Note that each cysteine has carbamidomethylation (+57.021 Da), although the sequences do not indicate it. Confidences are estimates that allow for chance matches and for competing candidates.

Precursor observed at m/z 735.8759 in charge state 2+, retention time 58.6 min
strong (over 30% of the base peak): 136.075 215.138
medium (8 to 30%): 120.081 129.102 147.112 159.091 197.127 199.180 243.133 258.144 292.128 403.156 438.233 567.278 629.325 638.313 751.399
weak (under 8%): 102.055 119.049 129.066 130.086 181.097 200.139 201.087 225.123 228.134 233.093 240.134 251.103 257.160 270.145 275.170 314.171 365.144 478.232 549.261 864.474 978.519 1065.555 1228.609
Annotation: y1 (147.11) | y2 (275.17) | y3 (438.23) | y4 (567.28) | y5 (638.31) | y6 (751.40) | y7 (864.47) | y8 (978.52) | y9 (1065.56) | y10 (1228.61) | b2 (243.13) | y1-H2O (129.10) | y1-NH3 (130.09) | y2-H2O (257.16) | y2-NH3 (258.14) | y4-H2O (549.26) | b2-H2O (225.12) | a1 (102.06) | a2 (215.14) | int(NI-CO) (200.14) | int(AE) (201.09) | int(NI) (228.13) | int(YS-H2O) (233.09) | int(YS) (251.10) | int(YQ) (292.13) | int(IAE) (314.17) | int(YSN) (365.14) | int(LYSN) (478.23) | imm Y (136.08)
Rank 1: ELYSNIIAEYQK
Chance of being right: 99%
Lower-ranked matches: none in contention
Chemical formula: C67H103N15O22 | Explained intensity: 81% | Cleavages seen: 10 of 11 | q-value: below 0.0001 | Source protein: Tetratricopeptide repeat protein (HMPREF9195_01050, A0AA87TGN9) | Residues: 245-256 | Measured neutral mass: 1469.737 Da | Order not shown by the fragments: E1-L2

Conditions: Recorded for this sample: material: cell pellet. Cleavage enzyme: trypsin. The mass spectrometer was Q Exactive.